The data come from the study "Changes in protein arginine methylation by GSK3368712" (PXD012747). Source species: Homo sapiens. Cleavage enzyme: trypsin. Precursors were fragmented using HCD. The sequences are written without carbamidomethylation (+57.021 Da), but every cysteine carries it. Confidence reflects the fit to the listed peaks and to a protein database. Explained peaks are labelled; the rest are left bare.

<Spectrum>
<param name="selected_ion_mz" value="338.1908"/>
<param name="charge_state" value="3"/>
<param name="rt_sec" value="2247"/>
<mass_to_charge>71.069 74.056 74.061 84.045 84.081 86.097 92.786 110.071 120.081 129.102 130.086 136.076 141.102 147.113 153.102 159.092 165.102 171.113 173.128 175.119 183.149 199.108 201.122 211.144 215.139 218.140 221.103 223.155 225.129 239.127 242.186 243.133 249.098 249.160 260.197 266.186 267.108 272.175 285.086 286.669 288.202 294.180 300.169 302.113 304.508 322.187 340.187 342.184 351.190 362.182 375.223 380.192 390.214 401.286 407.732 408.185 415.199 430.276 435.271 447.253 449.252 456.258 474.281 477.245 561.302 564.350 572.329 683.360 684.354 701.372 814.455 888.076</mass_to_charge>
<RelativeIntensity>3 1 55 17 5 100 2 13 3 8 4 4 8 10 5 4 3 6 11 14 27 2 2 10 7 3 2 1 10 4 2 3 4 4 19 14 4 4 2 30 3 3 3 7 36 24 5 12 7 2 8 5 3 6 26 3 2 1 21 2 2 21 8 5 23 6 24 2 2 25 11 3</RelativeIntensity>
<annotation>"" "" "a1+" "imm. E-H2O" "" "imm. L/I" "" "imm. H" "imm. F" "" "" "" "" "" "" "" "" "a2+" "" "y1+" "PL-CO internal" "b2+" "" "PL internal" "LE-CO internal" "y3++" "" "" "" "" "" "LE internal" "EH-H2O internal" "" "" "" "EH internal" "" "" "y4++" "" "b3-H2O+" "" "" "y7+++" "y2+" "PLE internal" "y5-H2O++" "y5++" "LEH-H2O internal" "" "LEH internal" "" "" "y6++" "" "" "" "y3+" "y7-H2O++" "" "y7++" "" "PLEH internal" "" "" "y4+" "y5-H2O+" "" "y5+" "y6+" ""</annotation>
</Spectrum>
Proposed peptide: TPLEHIFR
How sure: very high
Alternatives: -
Formula: C47H73N13O12
Calculated mass: 1011.5502 Da
Share of listed intensity explained: 72%
Protein: Raftlin (RFTN1, Q14699)
Residues: 95-102
Residues whose order the peaks leave open: none